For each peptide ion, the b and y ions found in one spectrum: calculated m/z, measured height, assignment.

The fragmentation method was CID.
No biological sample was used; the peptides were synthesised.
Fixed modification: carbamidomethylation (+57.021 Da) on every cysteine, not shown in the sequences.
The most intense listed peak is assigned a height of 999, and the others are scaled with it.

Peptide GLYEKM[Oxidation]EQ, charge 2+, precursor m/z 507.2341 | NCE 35
147.08 20 y1
171.11 50 b2
276.12 20 y2
334.18 110 b3
422.18 999 y6^2+
423.15 320 y3
434.20 40 b7^2+
463.22 120 b4
478.72 10 y7^2+
551.25 220 y4
680.29 290 y5
738.35 40 b6
843.36 300 y6
867.39 180 b7

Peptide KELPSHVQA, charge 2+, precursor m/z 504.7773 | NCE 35
218.11 120 y2
258.14 60 b2
317.18 80 y3
346.69 80 b6^2+
371.23 270 b3
396.22 100 b7^2+
454.24 50 y4
460.25 999 b8^2+
468.28 20 b4
541.27 40 y5
555.31 30 b5
638.33 549 y6
692.37 210 b6
751.41 250 y7
791.44 450 b7
880.45 260 y8

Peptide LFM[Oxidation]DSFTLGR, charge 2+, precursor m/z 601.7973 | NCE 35
232.14 160 y2
261.16 170 b2
345.22 160 y3
408.20 170 b3
446.27 280 y4
471.72 390 y8^2+
523.22 120 b4
545.26 410 y9^2+
593.34 380 y5
610.25 50 b5
680.37 230 y6
757.32 90 b6
795.40 649 y7
858.37 60 b7
942.43 999 y8
971.45 100 b8
1028.48 30 b9
1089.50 30 y9

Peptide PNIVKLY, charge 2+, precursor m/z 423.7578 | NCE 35
182.08 450 y1
212.10 999 b2
276.68 10 b5^2+
295.17 330 y2
325.19 719 b3
333.22 250 b6^2+
375.23 10 y6^2+
522.33 949 y4
552.35 170 b5
635.41 969 y5
665.43 400 b6
749.46 420 y6